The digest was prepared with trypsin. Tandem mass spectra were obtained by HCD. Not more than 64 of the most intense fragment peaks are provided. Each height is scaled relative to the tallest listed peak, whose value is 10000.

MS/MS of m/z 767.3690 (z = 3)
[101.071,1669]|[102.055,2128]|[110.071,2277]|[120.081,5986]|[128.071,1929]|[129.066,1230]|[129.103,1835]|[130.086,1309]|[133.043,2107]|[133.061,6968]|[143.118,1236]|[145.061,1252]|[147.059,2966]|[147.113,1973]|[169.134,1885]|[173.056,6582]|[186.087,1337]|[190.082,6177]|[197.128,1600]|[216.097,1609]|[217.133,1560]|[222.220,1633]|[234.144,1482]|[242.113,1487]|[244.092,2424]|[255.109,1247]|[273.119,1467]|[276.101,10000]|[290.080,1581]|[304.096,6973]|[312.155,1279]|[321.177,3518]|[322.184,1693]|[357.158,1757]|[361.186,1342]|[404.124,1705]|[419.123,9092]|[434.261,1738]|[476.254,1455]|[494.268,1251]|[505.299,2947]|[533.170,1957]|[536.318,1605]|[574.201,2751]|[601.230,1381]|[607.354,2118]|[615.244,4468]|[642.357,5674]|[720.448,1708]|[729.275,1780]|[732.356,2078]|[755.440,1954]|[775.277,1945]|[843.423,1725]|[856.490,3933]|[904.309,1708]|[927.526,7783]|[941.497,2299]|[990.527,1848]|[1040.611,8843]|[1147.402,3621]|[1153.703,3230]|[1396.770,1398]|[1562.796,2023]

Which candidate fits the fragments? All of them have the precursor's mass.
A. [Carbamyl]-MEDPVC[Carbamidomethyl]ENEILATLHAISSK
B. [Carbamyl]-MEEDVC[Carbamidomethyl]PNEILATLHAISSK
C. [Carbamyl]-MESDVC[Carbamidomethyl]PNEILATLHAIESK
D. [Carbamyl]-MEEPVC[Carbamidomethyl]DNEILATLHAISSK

A - [Carbamyl]-MEDPVC[Carbamidomethyl]ENEILATLHAISSK. b and y ions matched: 20 for A, 15 for B, 3 for C and 15 for D.

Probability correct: 99%
Interpreted peaks: 102.055 immonium E, 110.071 immonium H, 129.103 y1-H2O, 130.086 y1-NH3, 133.043 immonium C(cam), 147.059 a1, 147.113 y1, 169.134 PV-CO internal, 197.128 PV internal, 216.097 EN-CO internal, 234.144 y2, 244.092 EN internal, 276.101 a2, 290.080 C[Carbamidomethyl]E internal, 304.096 b2, 312.155 DPV internal, 321.177 y3, 357.158 PVC[Carbamidomethyl] internal, 404.124 C[Carbamidomethyl]EN internal, 419.123 b3, 434.261 y4, 505.299 y5, 533.170 C[Carbamidomethyl]ENE internal, 615.244 b5, 642.357 y6, 755.440 y7, 775.277 b6, 843.423 y15^2+, 856.490 y8, 904.309 b7, 927.526 y9, 941.497 y17^2+, 1040.611 y10, 1147.402 b9, 1153.703 y11, 1396.770 y13